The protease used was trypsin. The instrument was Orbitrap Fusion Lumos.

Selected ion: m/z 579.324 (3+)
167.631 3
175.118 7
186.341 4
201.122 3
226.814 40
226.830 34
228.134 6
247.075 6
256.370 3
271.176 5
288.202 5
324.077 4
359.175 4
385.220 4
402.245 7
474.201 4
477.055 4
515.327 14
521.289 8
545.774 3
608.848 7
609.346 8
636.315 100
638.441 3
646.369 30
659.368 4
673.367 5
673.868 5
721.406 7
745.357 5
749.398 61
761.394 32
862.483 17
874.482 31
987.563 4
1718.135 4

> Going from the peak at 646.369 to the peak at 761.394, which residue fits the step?
The spacing comes out at 115.025. That corresponds to aspartate (D), residue mass 115.027.

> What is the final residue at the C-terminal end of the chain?
Arginine, R.

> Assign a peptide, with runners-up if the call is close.
1. (tmtpro)-SEDLILDMLNIR (prob. 99%)

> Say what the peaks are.
- 175.118: y1
- 228.134: int LN
- 247.075: int DM
- 271.176: y2-NH3
- 288.202: y2
- 359.175: int MLN
- 385.220: y3-NH3
- 402.245: y3
- 474.201: int DMLN
- 515.327: y4
- 521.289: b2
- 636.315: b3
- 646.369: y5
- 721.406: a4
- 749.398: b4
- 761.394: y6
- 862.483: b5
- 874.482: y7
- 987.563: y8

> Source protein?
Adventurous gliding motility protein U (agmU, Q6MMZ1), residues 555 to 566.

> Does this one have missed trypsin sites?
Missed sites: 0.

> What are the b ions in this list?
b2, b3, b4 and b5.